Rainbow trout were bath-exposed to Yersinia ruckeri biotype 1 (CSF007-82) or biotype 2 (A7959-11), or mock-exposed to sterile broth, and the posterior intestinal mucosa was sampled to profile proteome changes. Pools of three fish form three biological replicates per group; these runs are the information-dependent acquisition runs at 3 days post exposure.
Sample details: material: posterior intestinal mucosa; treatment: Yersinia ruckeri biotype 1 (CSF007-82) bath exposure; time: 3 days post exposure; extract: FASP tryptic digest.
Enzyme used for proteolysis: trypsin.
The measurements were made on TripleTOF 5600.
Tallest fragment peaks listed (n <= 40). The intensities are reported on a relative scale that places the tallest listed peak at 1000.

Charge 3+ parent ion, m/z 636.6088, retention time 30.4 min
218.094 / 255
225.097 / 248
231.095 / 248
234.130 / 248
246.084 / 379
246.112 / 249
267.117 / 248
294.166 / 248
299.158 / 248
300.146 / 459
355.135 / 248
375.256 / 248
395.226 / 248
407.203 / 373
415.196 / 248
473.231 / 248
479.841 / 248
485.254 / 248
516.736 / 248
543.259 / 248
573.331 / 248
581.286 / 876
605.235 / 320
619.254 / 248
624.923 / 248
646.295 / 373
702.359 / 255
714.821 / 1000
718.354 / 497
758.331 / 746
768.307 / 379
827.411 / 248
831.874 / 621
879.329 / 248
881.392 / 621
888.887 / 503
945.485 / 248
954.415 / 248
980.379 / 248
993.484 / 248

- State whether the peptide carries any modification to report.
  The answer is no.

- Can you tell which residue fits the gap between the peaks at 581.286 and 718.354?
  Observed 137.068, residue mass 137.059, matched to histidine (H).

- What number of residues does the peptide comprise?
  16 residues long.

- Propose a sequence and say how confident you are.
  MNFSHGSHEYHGETFK
Probability: 99%

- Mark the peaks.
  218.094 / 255 a2
225.097 / 248 unassigned
231.095 / 248 unassigned
234.130 / 248 unassigned
246.084 / 379 unassigned
246.112 / 249 unassigned
267.117 / 248 unassigned
294.166 / 248 unassigned
299.158 / 248 unassigned
300.146 / 459 unassigned
355.135 / 248 unassigned
375.256 / 248 unassigned
395.226 / 248 y3
407.203 / 373 unassigned
415.196 / 248 unassigned
473.231 / 248 unassigned
479.841 / 248 unassigned
485.254 / 248 unassigned
516.736 / 248 unassigned
543.259 / 248 unassigned
573.331 / 248 unassigned
581.286 / 876 y5
605.235 / 320 unassigned
619.254 / 248 unassigned
624.923 / 248 unassigned
646.295 / 373 y11++
702.359 / 255 unassigned
714.821 / 1000 y12++
718.354 / 497 y6
758.331 / 746 y13++
768.307 / 379 unassigned
827.411 / 248 unassigned
831.874 / 621 y14++
879.329 / 248 unassigned
881.392 / 621 unassigned
888.887 / 503 y15++
945.485 / 248 unassigned
954.415 / 248 parent++
980.379 / 248 unassigned
993.484 / 248 unassigned

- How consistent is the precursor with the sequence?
  Computed m/z 636.6092, giving -0.6 ppm error.